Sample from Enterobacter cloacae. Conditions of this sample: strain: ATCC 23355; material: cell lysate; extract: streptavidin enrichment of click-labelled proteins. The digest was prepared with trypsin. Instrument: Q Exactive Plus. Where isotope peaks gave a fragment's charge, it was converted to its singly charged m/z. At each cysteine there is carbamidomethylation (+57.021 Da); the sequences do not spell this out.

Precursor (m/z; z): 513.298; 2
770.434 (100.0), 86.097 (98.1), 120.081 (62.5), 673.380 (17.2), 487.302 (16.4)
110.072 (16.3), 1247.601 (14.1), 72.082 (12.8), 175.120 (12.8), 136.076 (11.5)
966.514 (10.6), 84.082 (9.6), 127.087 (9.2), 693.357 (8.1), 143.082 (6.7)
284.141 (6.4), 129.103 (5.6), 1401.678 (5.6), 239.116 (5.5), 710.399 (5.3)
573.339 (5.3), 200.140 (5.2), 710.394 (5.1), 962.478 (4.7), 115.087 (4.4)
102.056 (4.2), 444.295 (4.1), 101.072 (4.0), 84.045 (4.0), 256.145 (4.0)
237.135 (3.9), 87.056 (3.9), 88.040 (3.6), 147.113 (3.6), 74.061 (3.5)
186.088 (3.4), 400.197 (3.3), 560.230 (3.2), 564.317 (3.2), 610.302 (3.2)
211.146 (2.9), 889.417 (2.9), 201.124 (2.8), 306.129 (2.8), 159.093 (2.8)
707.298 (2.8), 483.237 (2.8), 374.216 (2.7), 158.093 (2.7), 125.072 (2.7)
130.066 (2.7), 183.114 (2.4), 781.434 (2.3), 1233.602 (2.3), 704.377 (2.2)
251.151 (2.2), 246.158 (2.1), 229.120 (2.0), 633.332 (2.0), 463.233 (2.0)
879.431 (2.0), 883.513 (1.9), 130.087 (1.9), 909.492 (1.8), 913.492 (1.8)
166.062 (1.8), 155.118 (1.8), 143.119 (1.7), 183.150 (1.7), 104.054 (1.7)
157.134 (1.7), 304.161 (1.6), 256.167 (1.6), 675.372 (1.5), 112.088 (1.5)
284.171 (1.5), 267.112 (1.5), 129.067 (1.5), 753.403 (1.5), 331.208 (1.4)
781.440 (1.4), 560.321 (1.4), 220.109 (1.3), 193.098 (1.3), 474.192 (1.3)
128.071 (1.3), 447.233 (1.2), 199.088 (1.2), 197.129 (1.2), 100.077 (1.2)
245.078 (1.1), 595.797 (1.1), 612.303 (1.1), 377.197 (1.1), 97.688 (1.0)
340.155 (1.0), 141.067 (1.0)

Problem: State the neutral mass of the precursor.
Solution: That works out to 1024.581 Da: (m/z − 1.00728) × 2.

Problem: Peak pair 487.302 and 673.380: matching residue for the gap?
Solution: Spacing 186.078 -> tryptophan (W), residue mass 186.079.

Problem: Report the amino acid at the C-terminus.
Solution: Arginine, symbol R.

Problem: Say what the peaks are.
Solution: 175.120 y(1), 246.158 y(2), 374.216 y(3), 487.302 y(4), 673.380 y(5), 770.434 y(6), 883.513 y(7), 143.082 b(2), 256.167 b(3), 158.093 y(1)-17, 753.403 y(6)-17, 125.072 b(2)-18, 115.087 a(2), 183.150 int LP-28, 211.146 int LP, 256.145 int PW-28, 284.141 int PW, 84.045 immonium Q-17, 86.097 immonium L/I, 101.072 immonium Q, 112.088 immonium R-17, 159.093 immonium W

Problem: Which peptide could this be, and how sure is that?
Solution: AALPWLQAR
ID confidence: 99%

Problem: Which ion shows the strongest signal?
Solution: For m/z 770.434, the assignment is y(6): the last 6 residues (PWLQAR), charge 1+.

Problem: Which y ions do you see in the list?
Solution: y1, y2, y3, y4, y5, y6 and y7.

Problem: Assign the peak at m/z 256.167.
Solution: The peak at m/z 256.167 is the ion b(3), which here means the first 3 residues (AAL), charge 1+.